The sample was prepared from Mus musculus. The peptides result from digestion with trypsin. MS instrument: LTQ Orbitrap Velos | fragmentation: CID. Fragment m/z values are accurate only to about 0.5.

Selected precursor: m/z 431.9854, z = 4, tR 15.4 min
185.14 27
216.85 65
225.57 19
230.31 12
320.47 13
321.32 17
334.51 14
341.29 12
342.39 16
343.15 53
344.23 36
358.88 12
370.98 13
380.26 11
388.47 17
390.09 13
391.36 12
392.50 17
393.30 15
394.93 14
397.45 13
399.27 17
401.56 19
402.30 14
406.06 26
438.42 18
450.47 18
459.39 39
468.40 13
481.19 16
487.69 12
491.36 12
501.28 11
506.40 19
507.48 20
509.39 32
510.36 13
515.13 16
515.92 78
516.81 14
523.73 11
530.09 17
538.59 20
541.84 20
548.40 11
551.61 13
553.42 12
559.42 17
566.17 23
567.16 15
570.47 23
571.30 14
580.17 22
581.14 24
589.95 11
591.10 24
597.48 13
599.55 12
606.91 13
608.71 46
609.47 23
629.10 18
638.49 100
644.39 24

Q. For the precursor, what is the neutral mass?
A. Taking the proton mass 1.00728 off the m/z and then multiplying by 4 gives 1723.912 Da.

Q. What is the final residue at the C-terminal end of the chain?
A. R (arginine).

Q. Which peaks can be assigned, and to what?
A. 185.14 y1; 321.32 y2; 438.42 b4; 450.47 y3 or y7-18(2+); 459.39 y7(2+); 509.39 b5; 510.36 b5 isotope; 515.92 y8(2+); 608.71 y10(2+); 638.49 b12(2+); 644.39 y11(2+)

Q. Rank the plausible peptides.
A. R(+10)PSSAGELDK(+8)TDEK(+8)R(+10), probability 0.99

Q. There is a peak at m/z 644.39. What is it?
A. Identity of m/z 644.39: y11(2+) - the last 11 residues (AGELDKTDEKR), charge 2+.

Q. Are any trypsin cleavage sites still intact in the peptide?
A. Missed cleavages: none.

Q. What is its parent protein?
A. Death-inducer obliterator 1 (Dido1, Q8C9B9), residues 1196 to 1210.